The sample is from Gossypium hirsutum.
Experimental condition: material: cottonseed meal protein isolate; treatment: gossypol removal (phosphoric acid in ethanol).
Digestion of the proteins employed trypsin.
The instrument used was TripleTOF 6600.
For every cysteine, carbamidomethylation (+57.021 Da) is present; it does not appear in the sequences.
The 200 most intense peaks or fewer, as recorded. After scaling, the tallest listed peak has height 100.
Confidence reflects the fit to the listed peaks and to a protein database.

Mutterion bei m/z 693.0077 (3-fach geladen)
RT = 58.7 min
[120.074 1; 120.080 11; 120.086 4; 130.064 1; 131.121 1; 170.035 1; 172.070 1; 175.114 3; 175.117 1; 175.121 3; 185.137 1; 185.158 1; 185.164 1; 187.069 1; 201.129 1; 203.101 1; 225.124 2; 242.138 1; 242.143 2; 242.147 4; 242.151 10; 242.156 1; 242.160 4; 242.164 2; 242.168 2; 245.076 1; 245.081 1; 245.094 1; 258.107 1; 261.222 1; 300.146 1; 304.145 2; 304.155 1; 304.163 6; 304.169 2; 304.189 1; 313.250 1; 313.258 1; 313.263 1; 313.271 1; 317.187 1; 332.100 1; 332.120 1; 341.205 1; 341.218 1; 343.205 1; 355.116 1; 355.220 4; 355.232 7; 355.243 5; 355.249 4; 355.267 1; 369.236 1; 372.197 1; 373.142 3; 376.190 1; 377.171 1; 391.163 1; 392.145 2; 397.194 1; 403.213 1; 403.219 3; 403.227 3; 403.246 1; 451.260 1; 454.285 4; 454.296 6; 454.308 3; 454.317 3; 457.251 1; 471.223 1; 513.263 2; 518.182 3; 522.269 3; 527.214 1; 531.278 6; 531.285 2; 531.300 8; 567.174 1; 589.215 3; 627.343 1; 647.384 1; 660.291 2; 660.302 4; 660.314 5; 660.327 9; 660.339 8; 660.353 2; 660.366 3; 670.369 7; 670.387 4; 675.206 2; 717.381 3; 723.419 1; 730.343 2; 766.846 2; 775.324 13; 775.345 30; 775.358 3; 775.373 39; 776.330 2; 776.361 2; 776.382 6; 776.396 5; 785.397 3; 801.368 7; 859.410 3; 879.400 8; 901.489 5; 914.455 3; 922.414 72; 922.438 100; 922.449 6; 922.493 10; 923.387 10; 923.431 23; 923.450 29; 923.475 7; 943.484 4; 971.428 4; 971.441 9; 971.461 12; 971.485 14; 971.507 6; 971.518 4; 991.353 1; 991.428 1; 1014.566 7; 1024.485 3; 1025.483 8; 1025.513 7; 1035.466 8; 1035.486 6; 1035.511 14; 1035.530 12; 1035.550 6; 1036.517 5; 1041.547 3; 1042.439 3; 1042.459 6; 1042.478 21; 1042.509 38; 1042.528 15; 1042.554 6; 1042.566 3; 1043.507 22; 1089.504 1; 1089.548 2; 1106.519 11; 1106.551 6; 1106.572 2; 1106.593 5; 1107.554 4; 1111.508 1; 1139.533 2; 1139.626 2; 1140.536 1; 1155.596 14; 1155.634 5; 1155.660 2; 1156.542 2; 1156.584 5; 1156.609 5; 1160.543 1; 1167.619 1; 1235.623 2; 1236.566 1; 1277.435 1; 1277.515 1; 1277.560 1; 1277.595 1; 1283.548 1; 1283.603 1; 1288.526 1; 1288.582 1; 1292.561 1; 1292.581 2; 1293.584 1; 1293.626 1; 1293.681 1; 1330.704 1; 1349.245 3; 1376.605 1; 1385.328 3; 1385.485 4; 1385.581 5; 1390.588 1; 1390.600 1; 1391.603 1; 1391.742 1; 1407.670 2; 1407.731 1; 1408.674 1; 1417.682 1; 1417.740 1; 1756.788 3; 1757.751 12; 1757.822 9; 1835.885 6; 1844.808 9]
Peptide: IQIVSEN(+0.98)GEAIFDEQVER
Match confidence: near certain
Modified residues: deamidation on N7
Elemental formula: C89H141N23O34
Calculated monoisotopic mass: 2076.0011 Da
Precursor mass error: +0.1 ppm
Explained intensity: 29%
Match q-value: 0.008
Precursor neutral mass: 2076.001 Da
Order not shown by the fragments: I1-Q2, S5-E6, G8-E9
Peak assignments:
ion	m/z
immonium F	120.080
y1	175.121
b2-17	225.124
b2	242.151
internal GEA	258.107
y2	304.163
internal QIV	341.218
b3	355.232
internal IFD	376.190
internal FDE	392.145
y3	403.227
b4	454.308
y4	531.285
y5	660.327
b6	670.369
y6	775.358
y6 isotope	776.361
b7	785.397
y7	922.438
b9	971.461
b10-18	1024.485
b10-17	1025.483
y8	1035.511
y8 isotope	1036.517
b10	1042.509
y9-17	1089.504
y9	1106.551
y9 isotope	1107.554
b11	1155.596
y12-17	1390.600
y12-17 isotope	1391.603
b13	1417.682
y16	1835.885